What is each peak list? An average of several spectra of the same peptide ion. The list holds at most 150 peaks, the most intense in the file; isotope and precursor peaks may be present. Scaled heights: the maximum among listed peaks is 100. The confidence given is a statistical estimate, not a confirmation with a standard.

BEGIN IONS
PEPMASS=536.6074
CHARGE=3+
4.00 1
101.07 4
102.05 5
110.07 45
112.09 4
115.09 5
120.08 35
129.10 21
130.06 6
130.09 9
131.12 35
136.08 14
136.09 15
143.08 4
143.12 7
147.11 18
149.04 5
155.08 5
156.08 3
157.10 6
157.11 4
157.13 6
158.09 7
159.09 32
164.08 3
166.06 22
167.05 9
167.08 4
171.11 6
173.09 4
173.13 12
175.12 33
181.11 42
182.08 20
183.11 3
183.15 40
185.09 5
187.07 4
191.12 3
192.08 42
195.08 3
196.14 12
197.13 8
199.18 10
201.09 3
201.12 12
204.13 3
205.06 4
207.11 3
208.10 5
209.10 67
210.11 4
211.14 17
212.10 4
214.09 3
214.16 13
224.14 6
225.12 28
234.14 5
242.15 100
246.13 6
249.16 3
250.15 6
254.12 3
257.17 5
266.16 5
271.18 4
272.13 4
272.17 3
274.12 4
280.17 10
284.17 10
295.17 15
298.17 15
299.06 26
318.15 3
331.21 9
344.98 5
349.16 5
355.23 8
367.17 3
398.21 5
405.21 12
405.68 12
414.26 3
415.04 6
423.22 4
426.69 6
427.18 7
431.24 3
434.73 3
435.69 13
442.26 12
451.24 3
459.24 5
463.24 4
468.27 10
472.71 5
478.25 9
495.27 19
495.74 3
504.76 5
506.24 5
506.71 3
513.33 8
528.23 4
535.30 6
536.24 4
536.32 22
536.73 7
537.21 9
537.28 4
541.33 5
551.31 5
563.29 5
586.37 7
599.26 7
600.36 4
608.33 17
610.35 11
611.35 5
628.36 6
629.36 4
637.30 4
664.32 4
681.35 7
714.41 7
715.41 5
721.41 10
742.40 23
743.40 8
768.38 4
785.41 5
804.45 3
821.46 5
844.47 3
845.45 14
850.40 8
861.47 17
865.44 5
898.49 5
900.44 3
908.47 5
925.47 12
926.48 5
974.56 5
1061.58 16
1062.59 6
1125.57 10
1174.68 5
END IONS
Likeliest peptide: RVWVSN(deam)PSWPNHK
Probability: 0.99
Modified residues: deamidation on N6; Elemental formula: C74H106N22O19; Explained intensity: 19%; Order taken from the database: R1-W3
Fragment assignments:
Imm-H	110.07
Imm-R-NH3	112.09
b2-NH3(2+)	120.08
y1-H2O	129.10
y1-NH3	130.09
y1	147.11
Imm-W	159.09
y2-H2O	266.16
y2	284.17
y3	398.21
a3	414.26
b3	442.26
y4-NH3	478.25
y4	495.27
a4	513.33
b4	541.33
a5	600.36
b5-H2O	610.35
b5-H2O 13C	611.35
b5	628.36
b5 13C	629.36
y5-NH3	664.32
y5	681.35
y6	768.38
y7	865.44

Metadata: The sample analysed here came from Escherichia coli. The fragmentation method was HCD.